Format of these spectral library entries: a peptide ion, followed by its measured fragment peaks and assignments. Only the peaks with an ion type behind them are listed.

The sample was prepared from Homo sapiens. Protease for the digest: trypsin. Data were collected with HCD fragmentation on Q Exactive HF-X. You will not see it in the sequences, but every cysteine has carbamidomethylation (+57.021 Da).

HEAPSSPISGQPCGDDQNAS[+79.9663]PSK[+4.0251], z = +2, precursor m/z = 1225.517
<peaks>
239.114;0.05 "a2"
267.109;0.28 "b2"
320.136;0.30 "b3-18"
335.223;0.31 "y3"
338.146;0.29 "b3"
404.244;0.08 "y4-98"
475.281;0.06 "y5-98"
522.232;0.05 "b5"
591.252;0.11 "b6-18"
609.263;0.16 "b6"
717.382;0.05 "y7-98"
798.331;0.06 "y7-17"
819.402;0.15 "b8"
832.410;0.07 "y8-98"
906.437;0.07 "b9"
930.397;0.09 "y8"
963.454;0.06 "b10"
1007.961;0.06 "y20-98^2"
1043.477;0.10 "y21-98^2"
1056.948;0.05 "y20^2"
1074.490;0.05 "b11-17"
1091.513;0.48 "b11"
1176.533;1.00 "parent-98^2"
1216.523;0.08 "parent-18^2"
1261.538;0.35 "y12-98"
1359.518;0.27 "y12"
1446.633;0.09 "y14-98"
1520.636;0.11 "b15"
1533.647;0.09 "y15-98"
1544.599;0.05 "y14"
1631.641;0.07 "y15"
1635.678;0.11 "b16"
1743.808;0.10 "y17-98"
1763.712;0.05 "b17"
1841.762;0.06 "y17"
2014.906;0.15 "y20-98"
2017.847;0.11 "b20-98"
2112.867;0.08 "y20"
</peaks>
Conf.: secure

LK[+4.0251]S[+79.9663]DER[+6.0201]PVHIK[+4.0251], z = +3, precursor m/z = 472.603
<peaks>
246.212;0.27 "b2"
264.222;0.33 "y2"
380.266;0.09 "y6^2"
430.260;0.22 "b4-98"
435.782;0.10 "y7-18^2"
439.946;0.23 "parent-98^3"
444.788;0.84 "y7^2"
488.293;0.07 "internal ER[+6.0201]PV"
502.298;0.09 "y8^2"
527.807;0.61 "b9-98^2"
536.812;1.00 "y9-98^2"
576.797;0.13 "b9^2"
585.800;0.20 "y9^2"
597.405;0.13 "y5"
602.872;0.70 "y10-98^2"
888.575;0.08 "y7"
917.543;0.08 "b8-98"
1054.604;0.08 "b9-98"
1072.612;0.12 "y9-98"
</peaks>
Conf.: secure